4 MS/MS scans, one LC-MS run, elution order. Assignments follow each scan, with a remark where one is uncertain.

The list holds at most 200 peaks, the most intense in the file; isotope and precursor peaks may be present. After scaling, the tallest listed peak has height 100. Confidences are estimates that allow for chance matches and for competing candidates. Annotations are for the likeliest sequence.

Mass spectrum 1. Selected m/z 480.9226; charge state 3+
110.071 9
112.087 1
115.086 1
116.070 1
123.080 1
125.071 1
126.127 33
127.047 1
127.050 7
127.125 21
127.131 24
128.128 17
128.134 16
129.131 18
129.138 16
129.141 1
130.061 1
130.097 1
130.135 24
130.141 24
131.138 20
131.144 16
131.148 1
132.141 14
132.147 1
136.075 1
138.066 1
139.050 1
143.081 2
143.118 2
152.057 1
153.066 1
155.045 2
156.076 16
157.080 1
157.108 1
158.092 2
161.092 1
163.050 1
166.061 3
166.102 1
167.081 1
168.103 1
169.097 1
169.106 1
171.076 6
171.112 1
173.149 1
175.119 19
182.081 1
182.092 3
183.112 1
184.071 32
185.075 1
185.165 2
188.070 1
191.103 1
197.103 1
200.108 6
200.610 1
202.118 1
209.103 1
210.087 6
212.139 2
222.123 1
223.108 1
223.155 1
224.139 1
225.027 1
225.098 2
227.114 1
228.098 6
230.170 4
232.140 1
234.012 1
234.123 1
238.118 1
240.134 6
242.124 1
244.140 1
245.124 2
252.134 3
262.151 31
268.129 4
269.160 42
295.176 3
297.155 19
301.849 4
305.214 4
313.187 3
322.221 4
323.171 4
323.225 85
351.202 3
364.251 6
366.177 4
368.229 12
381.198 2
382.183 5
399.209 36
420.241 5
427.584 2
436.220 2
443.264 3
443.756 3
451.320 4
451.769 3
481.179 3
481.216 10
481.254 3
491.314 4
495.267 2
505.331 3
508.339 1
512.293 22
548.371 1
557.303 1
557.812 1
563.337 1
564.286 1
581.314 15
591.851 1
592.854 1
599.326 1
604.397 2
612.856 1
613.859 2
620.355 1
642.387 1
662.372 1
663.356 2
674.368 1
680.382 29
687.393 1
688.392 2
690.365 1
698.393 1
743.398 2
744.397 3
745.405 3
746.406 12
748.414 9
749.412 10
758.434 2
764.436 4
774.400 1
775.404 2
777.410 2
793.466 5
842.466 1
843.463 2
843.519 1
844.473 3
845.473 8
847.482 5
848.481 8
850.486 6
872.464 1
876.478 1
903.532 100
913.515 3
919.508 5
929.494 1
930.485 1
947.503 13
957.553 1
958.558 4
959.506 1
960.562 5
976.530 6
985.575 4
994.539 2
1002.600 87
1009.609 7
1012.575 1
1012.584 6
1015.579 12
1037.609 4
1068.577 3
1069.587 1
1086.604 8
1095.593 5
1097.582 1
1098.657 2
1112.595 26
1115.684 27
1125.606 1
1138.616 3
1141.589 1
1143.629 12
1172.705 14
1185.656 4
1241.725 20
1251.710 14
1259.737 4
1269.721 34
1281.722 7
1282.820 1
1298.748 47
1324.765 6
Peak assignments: y1 +R = 175.119 | y2 +S = 262.151 | y3 +H = 399.209 | y3 2+ = 200.108 | y4 +L = 512.293 | y1-H2O = 157.108 | y1-NH3 = 158.092 | y2-H2O = 244.140 | y2-NH3 = 245.124 | y3-H2O = 381.198 | y3-NH3 = 382.183 | y3-H2O 2+ = 191.103 | y4-NH3 = 495.267 | y5-H3PO4 = 581.314 | y6-H3PO4 = 680.382 | y7-H3PO4 = 793.466 | y8-H3PO4 = 850.486 | imm(H) = 110.071 | imm(R-NH3) = 112.087 | tag ion = 305.214 | reporter = 126.127 | reporter = 127.125 | reporter = 127.131 | reporter = 128.128 | reporter = 128.134 | reporter = 129.131 | reporter = 129.138 | reporter = 129.141 | reporter = 130.135 | reporter = 130.141 | reporter = 131.138 | reporter = 131.144 | reporter = 131.148 | reporter = 132.141 | reporter = 132.147 | y3 2+ iso1 = 200.610
Assignment: (tmtpro)-TSGLVS(ph)LHSR
How sure: 0.99

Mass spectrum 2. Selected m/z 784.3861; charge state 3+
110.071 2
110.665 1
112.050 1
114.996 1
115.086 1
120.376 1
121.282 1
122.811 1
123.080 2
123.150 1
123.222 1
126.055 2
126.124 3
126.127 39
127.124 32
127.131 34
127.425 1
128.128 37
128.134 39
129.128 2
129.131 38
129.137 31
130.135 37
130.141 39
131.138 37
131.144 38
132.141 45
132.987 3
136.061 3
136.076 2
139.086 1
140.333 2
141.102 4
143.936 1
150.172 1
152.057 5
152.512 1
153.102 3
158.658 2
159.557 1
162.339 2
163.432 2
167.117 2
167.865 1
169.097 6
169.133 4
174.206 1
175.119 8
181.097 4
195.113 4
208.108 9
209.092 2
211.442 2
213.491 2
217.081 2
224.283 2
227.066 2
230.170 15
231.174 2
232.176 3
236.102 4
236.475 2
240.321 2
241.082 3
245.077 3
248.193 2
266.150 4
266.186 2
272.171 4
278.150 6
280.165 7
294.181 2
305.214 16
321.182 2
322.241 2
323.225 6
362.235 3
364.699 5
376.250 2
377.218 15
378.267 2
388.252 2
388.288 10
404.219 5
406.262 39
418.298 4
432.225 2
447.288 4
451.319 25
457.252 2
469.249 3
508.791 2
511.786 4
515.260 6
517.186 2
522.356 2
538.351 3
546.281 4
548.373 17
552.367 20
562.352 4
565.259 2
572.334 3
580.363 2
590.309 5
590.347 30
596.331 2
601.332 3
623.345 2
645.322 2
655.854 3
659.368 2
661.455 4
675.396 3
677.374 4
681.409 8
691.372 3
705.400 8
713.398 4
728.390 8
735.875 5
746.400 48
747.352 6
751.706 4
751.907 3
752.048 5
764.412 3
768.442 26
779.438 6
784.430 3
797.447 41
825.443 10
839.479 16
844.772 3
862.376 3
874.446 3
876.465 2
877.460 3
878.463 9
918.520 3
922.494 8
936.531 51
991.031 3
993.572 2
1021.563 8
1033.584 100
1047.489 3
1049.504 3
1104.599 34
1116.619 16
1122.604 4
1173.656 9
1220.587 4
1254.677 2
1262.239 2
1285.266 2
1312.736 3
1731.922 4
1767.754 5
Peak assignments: y1 +K(tmtpro) = 451.319 | y2 +T = 552.367 | y3 +E = 681.409 | y4 +S = 768.442 | y5 +A = 839.479 | y6 +P = 936.531 | y7 +P = 1033.584 | b1 +(tmtpro)-T = 406.262 | b3 +PS = 590.347 | b4 +S = 677.374 | y6-H2O = 918.520 | y8-H3PO4 = 1116.619 | y10-H3PO4 = 1312.736 | y11-H3PO4 2+ = 705.400 | b3-H2O = 572.334 | b4-H2O = 659.368 | b5-H3PO4 = 746.400 | b9-H3PO4 = 1220.587 | a1 = 378.267 | a3 = 562.352 | PA-CO internal = 141.102 | PP-CO internal = 167.117 | PA internal = 169.097 | PP internal = 195.113 | SE internal = 217.081 | PPA internal = 266.150 | PPV internal = 294.181 | tag ion = 305.214 | reporter = 126.124 | reporter = 126.127 | reporter = 127.124 | reporter = 127.131 | reporter = 128.128 | reporter = 128.134 | reporter = 129.128 | reporter = 129.131 | reporter = 129.137 | reporter = 130.135 | reporter = 130.141 | reporter = 131.138 | reporter = 131.144 | reporter = 132.141
Assignment: (tmtpro)-TPSSS(ph)PPVT(ph)PPASETK(tmtpro)
How sure: 0.98

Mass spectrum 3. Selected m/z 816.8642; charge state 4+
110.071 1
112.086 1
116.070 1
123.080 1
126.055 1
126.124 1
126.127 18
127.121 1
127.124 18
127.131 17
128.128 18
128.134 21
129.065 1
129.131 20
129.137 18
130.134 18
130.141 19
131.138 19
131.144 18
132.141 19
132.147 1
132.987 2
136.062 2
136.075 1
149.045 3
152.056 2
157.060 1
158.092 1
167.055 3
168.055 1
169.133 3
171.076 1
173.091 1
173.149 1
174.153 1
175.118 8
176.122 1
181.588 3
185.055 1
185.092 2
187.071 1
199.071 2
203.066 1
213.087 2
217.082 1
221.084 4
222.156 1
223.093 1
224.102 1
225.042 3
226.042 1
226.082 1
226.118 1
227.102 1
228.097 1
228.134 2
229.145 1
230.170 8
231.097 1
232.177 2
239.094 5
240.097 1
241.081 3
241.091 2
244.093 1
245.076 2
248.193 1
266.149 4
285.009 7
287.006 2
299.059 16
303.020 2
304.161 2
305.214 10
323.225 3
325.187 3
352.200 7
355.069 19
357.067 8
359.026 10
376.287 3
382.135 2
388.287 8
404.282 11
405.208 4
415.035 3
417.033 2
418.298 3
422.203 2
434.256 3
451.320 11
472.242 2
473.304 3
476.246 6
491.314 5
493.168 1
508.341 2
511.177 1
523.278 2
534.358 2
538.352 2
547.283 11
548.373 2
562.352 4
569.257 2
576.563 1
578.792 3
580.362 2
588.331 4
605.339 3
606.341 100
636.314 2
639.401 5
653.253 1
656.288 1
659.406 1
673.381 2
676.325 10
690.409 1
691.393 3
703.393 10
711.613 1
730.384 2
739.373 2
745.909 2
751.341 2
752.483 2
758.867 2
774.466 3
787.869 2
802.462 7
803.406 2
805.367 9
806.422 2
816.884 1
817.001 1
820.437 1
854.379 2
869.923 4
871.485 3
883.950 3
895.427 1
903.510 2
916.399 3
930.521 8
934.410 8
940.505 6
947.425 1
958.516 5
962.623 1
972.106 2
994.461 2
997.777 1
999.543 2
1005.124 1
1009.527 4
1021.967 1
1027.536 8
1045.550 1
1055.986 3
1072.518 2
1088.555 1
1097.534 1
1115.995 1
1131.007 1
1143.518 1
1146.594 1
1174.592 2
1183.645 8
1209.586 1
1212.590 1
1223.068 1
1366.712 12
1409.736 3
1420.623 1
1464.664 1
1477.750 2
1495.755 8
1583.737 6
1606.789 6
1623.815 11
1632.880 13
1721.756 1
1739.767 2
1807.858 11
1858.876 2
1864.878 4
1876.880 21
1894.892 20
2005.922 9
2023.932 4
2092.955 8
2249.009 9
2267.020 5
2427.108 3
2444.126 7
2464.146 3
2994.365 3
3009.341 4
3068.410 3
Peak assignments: y1 +R = 175.118 | y2 +E = 304.161 | y3 +T = 405.208 | y4 +A = 476.246 | y5 +A = 547.283 | y6 +E = 676.325 | y7 +E = 805.367 | y8 +E = 934.410 | y9 +K(tmtpro) = 1366.712 | y10 +E = 1495.755 | y11 +Q = 1623.815 | y12 2+ +D = 869.923 | b1 +(tmtpro)-V = 404.282 | b2 +S = 491.314 | b3 +D = 606.341 | b4 +P = 703.393 | b5 +V = 802.462 | b8 +S(ph)SS = 1143.518 | y1-NH3 = 158.092 | y8-H2O = 916.399 | y10-H2O = 1477.750 | y10-H2O 2+ = 739.373 | y11-NH3 = 1606.789 | y11-H2O 2+ = 803.406 | y13-H3PO4 = 1807.858 | y14-H3PO4 = 1894.892 | y15-H3PO4 = 2023.932 | y16-H3PO4 2+ = 1055.986 | b2-H2O = 473.304 | b3-H2O = 588.331 | b6-H3PO4 = 871.485 | b7-H3PO4 = 958.516 | b8-H3PO4 = 1045.550 | b9-H3PO4 = 1174.592 | a1 = 376.287 | a5 = 774.466 | AT internal = 173.091 | SD-H2O internal = 185.055 | DP-CO internal = 185.092 | SE-H2O internal = 199.071 | SD internal = 203.066 | DP internal = 213.087 | SE internal = 217.082 | TE internal = 231.097 | DQ internal = 244.093 | EK(tmtpro)-CO internal = 534.358 | EK(tmtpro) internal = 562.352 | EK(tmtpro)E-H2O internal = 673.381 | QEK(tmtpro) internal = 690.409 | EK(tmtpro)E internal = 691.393 | EK(tmtpro)EE internal = 820.437 | imm(R-NH3) = 112.086 | tag ion = 305.214 | reporter = 126.124 | reporter = 126.127 | reporter = 127.121 | reporter = 127.124 | reporter = 127.131 | reporter = 128.128 | reporter = 128.134 | reporter = 129.131 | reporter = 129.137 | reporter = 130.134 | reporter = 130.141 | reporter = 131.138 | reporter = 131.144 | reporter = 132.141 | reporter = 132.147 | y1 iso1 = 176.122
Assignment: (tmtpro)-VSDPVS(ph)SSESS(ph)DQEK(tmtpro)EEEAATER
How sure: 0.45
Could also be: (tmtpro)-VSDPVSS(ph)SESS(ph)DQEK(tmtpro)EEEAATER (0.35); (tmtpro)-VSDPVS(ph)SSES(ph)SDQEK(tmtpro)EEEAATER (0.10); (tmtpro)-VSDPVSS(ph)SES(ph)SDQEK(tmtpro)EEEAATER (0.05)
Too few site-determining ions to place the modification firmly.

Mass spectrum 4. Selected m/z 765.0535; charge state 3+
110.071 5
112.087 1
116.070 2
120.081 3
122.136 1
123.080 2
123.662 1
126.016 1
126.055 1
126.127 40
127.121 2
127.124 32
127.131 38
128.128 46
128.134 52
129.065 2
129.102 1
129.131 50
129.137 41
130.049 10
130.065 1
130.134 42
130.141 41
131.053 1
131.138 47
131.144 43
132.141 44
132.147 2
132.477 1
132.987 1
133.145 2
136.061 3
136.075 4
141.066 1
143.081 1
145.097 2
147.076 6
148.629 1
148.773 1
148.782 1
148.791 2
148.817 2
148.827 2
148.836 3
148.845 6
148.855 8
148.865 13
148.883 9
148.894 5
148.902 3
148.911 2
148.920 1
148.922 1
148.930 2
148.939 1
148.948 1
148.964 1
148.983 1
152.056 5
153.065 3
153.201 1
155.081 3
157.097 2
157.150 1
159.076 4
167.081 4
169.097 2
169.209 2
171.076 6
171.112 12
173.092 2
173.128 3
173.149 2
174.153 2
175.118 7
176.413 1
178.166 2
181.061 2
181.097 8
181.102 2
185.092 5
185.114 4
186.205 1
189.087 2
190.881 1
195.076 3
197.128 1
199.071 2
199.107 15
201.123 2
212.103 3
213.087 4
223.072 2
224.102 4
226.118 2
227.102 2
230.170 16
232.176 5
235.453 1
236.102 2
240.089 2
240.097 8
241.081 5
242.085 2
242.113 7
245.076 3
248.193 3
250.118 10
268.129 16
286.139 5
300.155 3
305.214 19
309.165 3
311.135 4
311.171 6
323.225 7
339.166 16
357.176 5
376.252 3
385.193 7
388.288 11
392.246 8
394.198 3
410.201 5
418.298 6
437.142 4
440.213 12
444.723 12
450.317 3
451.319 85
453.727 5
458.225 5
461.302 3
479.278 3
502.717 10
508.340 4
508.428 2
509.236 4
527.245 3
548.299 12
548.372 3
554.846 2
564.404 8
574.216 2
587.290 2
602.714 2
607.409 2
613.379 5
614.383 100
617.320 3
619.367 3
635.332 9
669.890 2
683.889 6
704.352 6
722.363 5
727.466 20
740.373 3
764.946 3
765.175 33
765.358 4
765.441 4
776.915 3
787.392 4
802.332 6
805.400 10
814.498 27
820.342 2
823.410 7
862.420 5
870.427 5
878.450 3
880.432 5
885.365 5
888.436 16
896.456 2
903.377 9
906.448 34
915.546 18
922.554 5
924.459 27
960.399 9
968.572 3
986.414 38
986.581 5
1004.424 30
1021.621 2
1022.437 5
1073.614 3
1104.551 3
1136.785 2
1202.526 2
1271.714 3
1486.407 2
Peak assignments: y1 +K(tmtpro) = 451.319 | y2 +Y = 614.383 | y3 +L = 727.466 | y4 +S = 814.498 | y5 +T = 915.546 | y6 +A = 986.581 | y7 +S = 1073.614 | y9 +PT = 1271.714 | b1 +(tmtpro)-S = 392.246 | b2 +S = 479.278 | b5 +S(ph)SS = 820.342 | b7 +TT = 1022.437 | y6-H2O = 968.572 | b3-H3PO4 = 548.299 | b4-H3PO4 = 635.332 | b5-H3PO4 = 722.363 | b5-H2O = 802.332 | b6-H3PO4 = 823.410 | b6-H2O = 903.377 | b7-H3PO4 = 924.459 | b7-H2O = 1004.424 | b9-H2O = 1202.526 | SA-H2O internal = 141.066 | AT-CO internal = 145.097 | AT-H2O internal = 155.081 | SA internal = 159.076 | ST-H2O internal = 171.076 | TP-CO internal = 171.112 | AT internal = 173.092 | SL-CO internal = 173.128 | TP-H2O internal = 181.097 | ST internal = 189.087 | TP internal = 199.107 | SL internal = 201.123 | PTS-H2O internal = 268.129 | PTS internal = 286.139 | TTP internal = 300.155 | PTSA internal = 357.176 | PTSAT internal = 458.225 | imm(Y) = 136.075 | tag ion = 305.214 | reporter = 126.127 | reporter = 127.121 | reporter = 127.124 | reporter = 127.131 | reporter = 128.128 | reporter = 128.134 | reporter = 129.131 | reporter = 129.137 | reporter = 130.134 | reporter = 130.141 | reporter = 131.138 | reporter = 131.144 | reporter = 132.141 | reporter = 132.147 | reporter = 133.145
Assignment: (tmtpro)-SSS(ph)SSTTPTSATSLYK(tmtpro)
How sure: 0.65
Could also be: (tmtpro)-SSSS(ph)STTPTSATSLYK(tmtpro) (0.20); (tmtpro)-SSSSS(ph)TTPTSATSLYK(tmtpro) (0.05)
Too few site-determining ions to place the modification firmly.

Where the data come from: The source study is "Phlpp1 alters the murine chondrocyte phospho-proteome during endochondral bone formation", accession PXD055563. The sample derives from Mus musculus. The sample: material: chondrocytes; extract: phosphopeptide enriched (Fe-NTA); fraction: 12. Proteins were cut into peptides with trypsin. Instrument = Orbitrap Fusion Lumos.